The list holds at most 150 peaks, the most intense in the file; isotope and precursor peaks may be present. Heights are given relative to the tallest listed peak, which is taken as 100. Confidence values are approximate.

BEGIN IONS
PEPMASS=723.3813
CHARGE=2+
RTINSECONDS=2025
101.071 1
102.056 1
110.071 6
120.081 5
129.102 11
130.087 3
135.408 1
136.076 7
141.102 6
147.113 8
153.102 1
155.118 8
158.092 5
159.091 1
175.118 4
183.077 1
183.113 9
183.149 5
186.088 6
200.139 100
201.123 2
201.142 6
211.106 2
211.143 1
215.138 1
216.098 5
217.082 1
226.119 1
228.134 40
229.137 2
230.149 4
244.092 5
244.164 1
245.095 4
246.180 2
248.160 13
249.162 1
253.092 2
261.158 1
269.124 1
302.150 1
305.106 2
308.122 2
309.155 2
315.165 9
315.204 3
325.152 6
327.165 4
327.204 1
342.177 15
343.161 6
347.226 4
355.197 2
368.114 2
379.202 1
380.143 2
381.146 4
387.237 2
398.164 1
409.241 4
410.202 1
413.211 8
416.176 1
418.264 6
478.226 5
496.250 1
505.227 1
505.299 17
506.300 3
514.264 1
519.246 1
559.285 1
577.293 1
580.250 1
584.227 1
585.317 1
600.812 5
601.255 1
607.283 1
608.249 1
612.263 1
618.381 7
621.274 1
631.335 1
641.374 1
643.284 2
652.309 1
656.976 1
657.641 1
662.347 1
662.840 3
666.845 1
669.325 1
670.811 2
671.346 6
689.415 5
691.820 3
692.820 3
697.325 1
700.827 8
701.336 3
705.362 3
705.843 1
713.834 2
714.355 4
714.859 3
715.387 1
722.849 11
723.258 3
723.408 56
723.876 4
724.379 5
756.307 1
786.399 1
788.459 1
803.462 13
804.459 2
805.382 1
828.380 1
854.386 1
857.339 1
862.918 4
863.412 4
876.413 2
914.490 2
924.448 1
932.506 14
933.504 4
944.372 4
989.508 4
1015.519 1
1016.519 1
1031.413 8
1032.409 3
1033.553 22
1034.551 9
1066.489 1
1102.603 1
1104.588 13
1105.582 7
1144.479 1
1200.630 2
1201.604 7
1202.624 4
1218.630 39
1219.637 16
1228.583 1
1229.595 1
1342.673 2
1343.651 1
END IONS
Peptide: NINATENAISAVTK (confidence 0.99)
Modified residues: none
Theoretical neutral mass: 1444.7522 Da
Share of listed intensity explained: 59%
From protein: Uncharacterized protein (PSYICH_LOCUS3710, A0A9P0CPN2)
Protein positions: 944-957
Neutral mass: 1444.748 Da
Peak assignments: y1 +K at 147.113 | y2 +T at 248.160 | y3 +V at 347.226 | y4 +A at 418.264 | y5 +S at 505.299 | y6 +I at 618.381 | y7 +A at 689.415 | y8 +N at 803.462 | y9 +E at 932.506 | y10 +T at 1033.553 | y11 +A at 1104.588 | y12 +N at 1218.630 | b2 +NI at 228.134 | b3 +N at 342.177 | b4 +A at 413.211 | b5 +T at 514.264 | b8 +ENA at 828.380 | y1-H2O at 129.102 | y1-NH3 at 130.087 | y2-H2O at 230.149 | y9-H2O at 914.490 | y12-H2O at 1200.630 | y12-NH3 at 1201.604 | y12-H2O++ at 600.812 | b2-NH3 at 211.106 | b3-NH3 at 325.152 | b5-H2O at 496.250 | b9-NH3 at 924.448 | a2 at 200.139 | internal NA-CO at 158.092 | internal IS-H2O at 183.113 | internal NA at 186.088 | internal IS at 201.123 | internal EN-CO at 216.098 | internal EN at 244.092 | internal NATE at 416.176 | imm. E at 102.056 | a2 iso1 at 201.142 | b2 iso1 at 229.137 | y2 iso1 at 249.162 | y5 iso1 at 506.300 | y8 iso1 at 804.459 | y9 iso1 at 933.504 | y10 iso1 at 1034.551 | y11 iso1 at 1105.582 | y12 iso1 at 1219.637

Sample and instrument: Organism of origin: Psylliodes chrysocephalus. Protease for the digest: trypsin. Peptides were fragmented with HCD and the spectra were recorded on Q Exactive.